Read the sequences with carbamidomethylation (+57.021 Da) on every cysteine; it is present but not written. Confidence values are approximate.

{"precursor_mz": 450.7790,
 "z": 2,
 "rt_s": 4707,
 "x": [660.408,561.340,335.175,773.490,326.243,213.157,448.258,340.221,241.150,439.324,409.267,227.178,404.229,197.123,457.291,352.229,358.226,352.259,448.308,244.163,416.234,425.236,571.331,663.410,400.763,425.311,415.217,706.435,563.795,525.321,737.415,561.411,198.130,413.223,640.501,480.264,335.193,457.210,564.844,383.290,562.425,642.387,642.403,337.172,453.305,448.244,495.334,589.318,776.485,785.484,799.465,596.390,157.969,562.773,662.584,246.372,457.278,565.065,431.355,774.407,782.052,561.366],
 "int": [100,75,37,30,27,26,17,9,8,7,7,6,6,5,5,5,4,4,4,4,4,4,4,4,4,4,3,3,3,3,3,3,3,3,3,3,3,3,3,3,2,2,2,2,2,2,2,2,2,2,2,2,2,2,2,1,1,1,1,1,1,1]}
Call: [Delta:H(2)C(2)]-TLVLLMGK
Posterior probability: 0.80
Could also be: other [0.20]
Interpreted peaks: 660.408 = y6, 561.340 = y5, 335.175 = y3, 773.490 = y7, 326.243 = internal LVL, 213.157 = a2, 448.258 = y4, 340.221 = b3, 241.150 = b2, 439.324 = internal LVLL, 425.311 = a4, 453.305 = b4

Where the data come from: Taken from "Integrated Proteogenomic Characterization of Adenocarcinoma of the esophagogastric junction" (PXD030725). Source species: Homo sapiens. Recorded for this sample: material: esophagogastric junction tissue. Proteins were proteolysed with trypsin. Mass spectrometer: autoflex.